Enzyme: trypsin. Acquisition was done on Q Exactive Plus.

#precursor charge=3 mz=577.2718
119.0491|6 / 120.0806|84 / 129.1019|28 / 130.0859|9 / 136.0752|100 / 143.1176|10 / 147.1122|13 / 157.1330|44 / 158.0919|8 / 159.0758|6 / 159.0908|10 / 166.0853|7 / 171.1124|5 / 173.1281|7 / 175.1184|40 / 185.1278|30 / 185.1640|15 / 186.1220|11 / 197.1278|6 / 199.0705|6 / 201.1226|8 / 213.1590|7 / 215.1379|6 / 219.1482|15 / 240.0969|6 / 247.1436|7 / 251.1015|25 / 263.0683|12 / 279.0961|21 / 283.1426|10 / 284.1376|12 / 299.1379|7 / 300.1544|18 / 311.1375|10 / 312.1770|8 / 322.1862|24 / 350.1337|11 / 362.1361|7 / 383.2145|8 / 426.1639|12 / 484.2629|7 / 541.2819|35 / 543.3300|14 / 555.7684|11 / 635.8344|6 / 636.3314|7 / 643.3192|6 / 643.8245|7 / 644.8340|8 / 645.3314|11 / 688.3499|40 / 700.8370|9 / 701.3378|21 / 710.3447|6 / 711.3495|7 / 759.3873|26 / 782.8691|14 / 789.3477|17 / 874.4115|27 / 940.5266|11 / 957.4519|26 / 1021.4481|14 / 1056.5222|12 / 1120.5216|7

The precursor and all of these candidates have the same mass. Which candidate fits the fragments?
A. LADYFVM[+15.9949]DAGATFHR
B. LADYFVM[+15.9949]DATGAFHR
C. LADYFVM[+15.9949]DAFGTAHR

LADYFVM[+15.9949]DAFGTAHR, option C.

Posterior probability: 0.99
Peak annotations:
136.0752: imm. Y
120.0806: imm. F
157.1330: a2
688.3499: y6
175.1184: y1
541.2819: y5
185.1278: b2
874.4115: y8
759.3873: y7
957.4519: y9-CH4SO
251.1015: int. DY-CO
279.0961: int. DY
300.1544: b3
219.1482: int. FV-CO
1021.4481: y9
426.1639: int. DYF
263.0683: int. M[+15.9949]D
1056.5222: y10-CH4SO
350.1337: int. ADY
311.1375: int. YF
283.1426: int. YF-CO
383.2145: y3
312.1770: y2
158.0919: y1-NH3
484.2629: y4
362.1361: int. VM[+15.9949]D
1120.5216: y10
247.1436: int. FV
159.0758: int. GT